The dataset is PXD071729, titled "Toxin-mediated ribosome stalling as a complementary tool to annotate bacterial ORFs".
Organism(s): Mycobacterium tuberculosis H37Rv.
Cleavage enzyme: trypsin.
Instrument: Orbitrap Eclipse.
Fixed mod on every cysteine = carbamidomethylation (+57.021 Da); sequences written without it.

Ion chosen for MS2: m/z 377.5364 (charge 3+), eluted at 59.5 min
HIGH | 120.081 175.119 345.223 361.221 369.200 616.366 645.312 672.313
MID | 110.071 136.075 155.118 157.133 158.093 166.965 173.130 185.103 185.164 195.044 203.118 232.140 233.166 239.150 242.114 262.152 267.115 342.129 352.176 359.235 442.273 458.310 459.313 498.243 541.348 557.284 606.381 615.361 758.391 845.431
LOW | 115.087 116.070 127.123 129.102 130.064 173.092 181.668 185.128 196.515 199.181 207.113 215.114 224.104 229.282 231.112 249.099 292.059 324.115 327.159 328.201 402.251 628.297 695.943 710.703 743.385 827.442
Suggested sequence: LATSLFEHGR (confidence 99%)
Modifications: none; Formula: C50H79N15O15; Share of listed intensity explained: 36%; Bonds covered: 8 of 9; Taxon: Mycobacterium tuberculosis
Matched peaks: 175.119: y1+ | 232.140: y2+ | 369.200: y3+ | 185.103: y3++ | 498.243: y4+ | 645.312: y5+ | 758.391: y6+ | 845.431: y7+ | 185.128: b2+ | 158.093: y1-NH3+ | 215.114: y2-NH3+ | 352.176: y3-NH3+ | 157.133: a2+ | 110.071: H immonium | 120.081: F immonium